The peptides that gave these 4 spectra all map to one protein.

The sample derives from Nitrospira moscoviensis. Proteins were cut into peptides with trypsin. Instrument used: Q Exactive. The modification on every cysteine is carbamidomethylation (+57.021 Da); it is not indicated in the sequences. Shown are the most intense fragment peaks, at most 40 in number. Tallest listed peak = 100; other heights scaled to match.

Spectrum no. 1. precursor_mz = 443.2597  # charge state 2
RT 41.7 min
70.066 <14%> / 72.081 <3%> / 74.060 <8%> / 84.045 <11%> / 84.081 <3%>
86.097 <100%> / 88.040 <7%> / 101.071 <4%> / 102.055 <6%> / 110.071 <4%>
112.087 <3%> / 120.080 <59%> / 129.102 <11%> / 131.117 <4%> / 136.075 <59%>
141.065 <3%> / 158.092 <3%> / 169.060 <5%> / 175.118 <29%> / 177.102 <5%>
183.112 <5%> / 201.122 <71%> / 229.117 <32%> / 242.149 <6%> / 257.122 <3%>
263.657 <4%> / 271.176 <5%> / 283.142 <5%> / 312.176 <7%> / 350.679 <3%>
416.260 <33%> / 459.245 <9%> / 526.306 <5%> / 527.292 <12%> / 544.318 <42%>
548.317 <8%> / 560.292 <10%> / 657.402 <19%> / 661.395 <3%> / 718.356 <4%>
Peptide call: DLIQGAIR
How sure: 99%
Explained peaks: imm. Q-NH3 84.045 | imm. L/I 86.097 | a1 88.040 | imm. Q 101.071 | imm. R-NH3 112.087 | y1-NH3 158.092 | y1 175.118 | a2 201.122 | b2 229.117 | int(IQ) 242.149 | int(QGA) 257.122 | y2-NH3 271.176 | y4 416.260 | y5 544.318 | y6 657.402

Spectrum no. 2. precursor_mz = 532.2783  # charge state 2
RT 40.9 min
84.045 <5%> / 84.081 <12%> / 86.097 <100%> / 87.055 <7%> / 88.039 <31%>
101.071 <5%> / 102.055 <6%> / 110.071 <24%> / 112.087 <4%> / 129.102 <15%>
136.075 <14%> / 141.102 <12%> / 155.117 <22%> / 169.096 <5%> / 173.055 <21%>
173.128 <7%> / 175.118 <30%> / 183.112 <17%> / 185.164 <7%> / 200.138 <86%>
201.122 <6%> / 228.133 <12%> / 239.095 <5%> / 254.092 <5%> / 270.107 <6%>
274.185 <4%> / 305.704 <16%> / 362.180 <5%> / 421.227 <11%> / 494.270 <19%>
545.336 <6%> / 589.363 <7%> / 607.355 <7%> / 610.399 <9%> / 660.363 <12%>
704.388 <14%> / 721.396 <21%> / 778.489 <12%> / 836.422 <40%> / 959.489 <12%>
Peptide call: NIDNLGYVR
How sure: 99%
Explained peaks: imm. L/I 86.097 | a1 87.055 | imm. D 88.039 | imm. R-NH3 112.087 | imm. Y 136.075 | y1 175.118 | a2 200.138 | b2 228.133 | y2 274.185 | y4 494.270 | y5 607.355 | y6 721.396 | y7 836.422

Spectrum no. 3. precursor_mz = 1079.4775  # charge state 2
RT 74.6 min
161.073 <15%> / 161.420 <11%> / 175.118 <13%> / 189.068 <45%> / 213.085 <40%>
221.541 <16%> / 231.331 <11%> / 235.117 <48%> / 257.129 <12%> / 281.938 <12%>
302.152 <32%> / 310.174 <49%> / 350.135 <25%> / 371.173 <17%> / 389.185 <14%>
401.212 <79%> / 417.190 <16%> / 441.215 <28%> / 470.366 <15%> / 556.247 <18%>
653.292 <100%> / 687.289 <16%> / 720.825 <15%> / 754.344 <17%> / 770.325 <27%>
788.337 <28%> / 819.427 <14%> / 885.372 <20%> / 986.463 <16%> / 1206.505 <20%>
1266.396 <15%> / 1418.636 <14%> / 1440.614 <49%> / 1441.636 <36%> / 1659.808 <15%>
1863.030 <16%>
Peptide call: GMLSTLDPHSAYMTPDMYK
How sure: 99%
Explained peaks: a2 161.073 | b2 189.068 | int(DP) 213.085 | int(PH) 235.117 | b3 302.152 | y2 310.174 | b4-H2O 371.173 | b4 389.185 | y3 441.215 | y4 556.247 | y5 653.292 | int(PHSAYM) 687.289 | y12++ 720.825 | y6 754.344 | y7 885.372 | y10 1206.505 | y12 1440.614

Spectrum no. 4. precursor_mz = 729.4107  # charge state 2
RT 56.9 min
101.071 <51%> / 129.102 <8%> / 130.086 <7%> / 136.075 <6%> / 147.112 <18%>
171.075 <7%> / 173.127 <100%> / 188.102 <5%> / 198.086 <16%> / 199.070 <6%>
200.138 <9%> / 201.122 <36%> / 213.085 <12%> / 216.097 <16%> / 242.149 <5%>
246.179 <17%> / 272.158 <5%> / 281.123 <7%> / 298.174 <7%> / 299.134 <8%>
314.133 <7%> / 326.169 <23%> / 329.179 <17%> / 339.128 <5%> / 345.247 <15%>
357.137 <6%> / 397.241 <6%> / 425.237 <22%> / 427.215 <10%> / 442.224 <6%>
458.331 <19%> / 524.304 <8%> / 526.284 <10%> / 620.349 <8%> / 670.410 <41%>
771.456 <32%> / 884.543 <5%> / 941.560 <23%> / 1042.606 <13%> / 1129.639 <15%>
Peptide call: SIQSTGITPDIVVK
How sure: 99%
Explained peaks: imm. Q 101.071 | y1-H2O 129.102 | y1-NH3 130.086 | y1 147.112 | a2 173.127 | int(QS-CO) 188.102 | int(QS-H2O) 198.086 | b2 201.122 | int(PD) 213.085 | int(QS) 216.097 | int(IQ) 242.149 | y2 246.179 | int(TGI) 272.158 | int(TPD) 314.133 | int(PDI) 326.169 | b3 329.179 | y3 345.247 | int(PDIV) 425.237 | int(ITPD) 427.215 | y4 458.331 | int(PDIVV) 524.304 | y12-H2O++ 620.349 | y6 670.410 | y7 771.456 | y8 884.543 | y9 941.560 | y10 1042.606 | y11 1129.639

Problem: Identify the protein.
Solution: Carboxy-terminal-processing protease (ctpA, A0A0K2GG72).

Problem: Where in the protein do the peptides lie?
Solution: DLIQGAIR (65-72), GMLSTLDPHSAYMTPDMYK (73-91), NIDNLGYVR (196-204), SIQSTGITPDIVVK (350-363).

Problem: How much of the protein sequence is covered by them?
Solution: They cover 11% of the protein, 50 of its 442 residues.